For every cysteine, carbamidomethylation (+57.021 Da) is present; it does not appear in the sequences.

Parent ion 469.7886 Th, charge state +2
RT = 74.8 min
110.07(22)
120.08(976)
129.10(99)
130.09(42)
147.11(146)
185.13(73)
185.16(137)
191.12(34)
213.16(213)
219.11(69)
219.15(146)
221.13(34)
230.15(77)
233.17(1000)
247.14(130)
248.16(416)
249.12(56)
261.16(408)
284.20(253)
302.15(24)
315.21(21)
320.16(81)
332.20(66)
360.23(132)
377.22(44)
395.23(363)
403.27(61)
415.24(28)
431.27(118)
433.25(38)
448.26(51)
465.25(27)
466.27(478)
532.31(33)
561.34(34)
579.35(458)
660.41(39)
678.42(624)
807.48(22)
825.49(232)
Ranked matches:
1. LFVIAFTK [very strong, 99%]
Mods: none; Precursor mass error: -1.1 ppm; Share of listed intensity explained: 97%; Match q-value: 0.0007; Order not shown by the fragments: none
Ions assigned:
* 147.11 = y1
* 248.16 = y2
* 395.23 = y3
* 466.27 = y4
* 579.35 = y5
* 678.42 = y6
* 825.49 = y7
* 261.16 = b2
* 360.23 = b3
* 129.10 = y1-H2O
* 130.09 = y1-NH3
* 230.15 = y2-H2O
* 377.22 = y3-H2O
* 448.26 = y4-H2O
* 561.34 = y5-H2O
* 660.41 = y6-H2O
* 807.48 = y7-H2O
* 233.17 = a2
* 185.13 = int IA
* 185.16 = int VI-CO
* 191.12 = int AF-CO
* 213.16 = int VI
* 219.11 = int AF
* 219.15 = int FV-CO
* 221.13 = int FT-CO
* 247.14 = int FV
* 249.12 = int FT
* 284.20 = int VIA
* 302.15 = int AFT-H2O
* 320.16 = int AFT
* 332.20 = int IAF
* 431.27 = int FVIA
* 433.25 = int IAFT
* 120.08 = F immonium

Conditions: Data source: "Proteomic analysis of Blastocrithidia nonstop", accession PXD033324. Experimental condition: organism: Blastocrithidia nonstop; strain: p57; material: cells; extract: tryptic peptides (FASP). Digest: trypsin. Fragmentation by HCD; spectra measured on LTQ Orbitrap Elite.